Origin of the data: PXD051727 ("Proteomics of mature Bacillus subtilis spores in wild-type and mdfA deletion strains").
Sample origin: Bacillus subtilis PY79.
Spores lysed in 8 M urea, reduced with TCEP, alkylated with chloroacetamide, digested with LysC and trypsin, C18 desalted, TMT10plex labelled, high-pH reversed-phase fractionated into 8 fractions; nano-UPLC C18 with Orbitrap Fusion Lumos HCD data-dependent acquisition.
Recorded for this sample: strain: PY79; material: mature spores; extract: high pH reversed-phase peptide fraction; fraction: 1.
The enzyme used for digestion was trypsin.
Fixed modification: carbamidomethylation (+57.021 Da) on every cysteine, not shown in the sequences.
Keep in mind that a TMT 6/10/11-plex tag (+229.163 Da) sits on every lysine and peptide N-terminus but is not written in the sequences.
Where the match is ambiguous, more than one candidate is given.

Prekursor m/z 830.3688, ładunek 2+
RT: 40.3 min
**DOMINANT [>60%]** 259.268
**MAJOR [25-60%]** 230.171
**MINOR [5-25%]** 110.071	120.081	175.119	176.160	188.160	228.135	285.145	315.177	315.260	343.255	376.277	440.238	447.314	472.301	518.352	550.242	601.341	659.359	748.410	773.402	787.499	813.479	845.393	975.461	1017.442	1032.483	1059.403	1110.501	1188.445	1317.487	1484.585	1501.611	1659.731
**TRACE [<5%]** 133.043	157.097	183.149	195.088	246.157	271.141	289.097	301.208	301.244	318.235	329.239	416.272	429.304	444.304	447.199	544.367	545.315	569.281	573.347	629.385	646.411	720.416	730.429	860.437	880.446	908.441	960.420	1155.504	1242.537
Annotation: 175.119 y(1), 550.242 y(4), 1059.403 y(8), 1188.445 y(9), 1317.487 y(10), 343.255 b(1), 472.301 b(2), 601.341 b(3), 748.410 b(4), 908.441 b(5), 1110.501 b(7), 315.260 a(1), 444.304 a(2), 573.347 a(3), 720.416 a(4), 880.446 a(5), 1659.731 prec, 120.081 immonium F, 133.043 immonium C(cam), 230.171 intact tag
Peptide: IEEFCSDCQSR
Estimated probability: 0.99
Alternatives: nothing close
Mods: only the fixed ones; Error: -0.1 ppm; Share of listed intensity explained: 38%; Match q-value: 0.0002; From protein: Histidine--tRNA ligase (hisS, O32039); Position in protein: 188-198; Species: Bacillus subtilis; Residues whose order the peaks leave open: S6-D7, C8-S10